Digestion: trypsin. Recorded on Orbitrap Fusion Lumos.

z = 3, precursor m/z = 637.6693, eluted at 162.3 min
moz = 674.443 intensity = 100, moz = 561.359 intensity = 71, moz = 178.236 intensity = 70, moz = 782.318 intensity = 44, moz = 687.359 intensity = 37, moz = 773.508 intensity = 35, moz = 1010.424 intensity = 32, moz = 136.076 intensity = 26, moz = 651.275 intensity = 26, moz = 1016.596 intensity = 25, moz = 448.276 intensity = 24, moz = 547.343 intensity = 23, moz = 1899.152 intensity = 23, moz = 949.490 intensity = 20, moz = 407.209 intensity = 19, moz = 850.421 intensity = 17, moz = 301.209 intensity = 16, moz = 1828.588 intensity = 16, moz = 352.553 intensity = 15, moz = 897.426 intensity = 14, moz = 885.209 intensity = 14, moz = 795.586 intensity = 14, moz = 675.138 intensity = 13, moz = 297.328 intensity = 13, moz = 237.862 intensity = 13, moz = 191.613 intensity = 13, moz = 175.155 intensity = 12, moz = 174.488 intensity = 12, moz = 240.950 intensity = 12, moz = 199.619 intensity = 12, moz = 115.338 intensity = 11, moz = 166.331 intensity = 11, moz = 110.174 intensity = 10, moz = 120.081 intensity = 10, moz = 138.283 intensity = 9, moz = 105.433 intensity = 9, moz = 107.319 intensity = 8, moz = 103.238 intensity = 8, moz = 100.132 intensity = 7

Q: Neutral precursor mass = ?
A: Take the m/z, subtract 1.00728, multiply what remains by 3, and you get 1909.986 Da.

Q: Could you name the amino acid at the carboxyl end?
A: Residue: arginine (R).

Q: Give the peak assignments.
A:
  407.209 y(3) +TMR
  651.275 y(5) +ED
  782.318 y(6) +M
  1010.424 y(8) +DI
  301.209 b(1) +[+229.1629]-A
  448.276 b(2) +F
  561.359 b(3) +L
  674.443 b(4) +L
  773.508 b(5) +V
  1016.596 b(7) +QD
  120.081 imm(F)

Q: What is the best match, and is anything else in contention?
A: [+229.1629]-AFLLVQDIMEDTMR [0.99]

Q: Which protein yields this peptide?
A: Macrophage colony-stimulating factor 1 (CSF1, A0ABI7ZX96), residues 85 to 98.

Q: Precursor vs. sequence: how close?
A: Calculated m/z: 637.6688; error: +0.8 ppm.

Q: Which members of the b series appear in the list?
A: b1, b2, b3, b4, b5 and b7.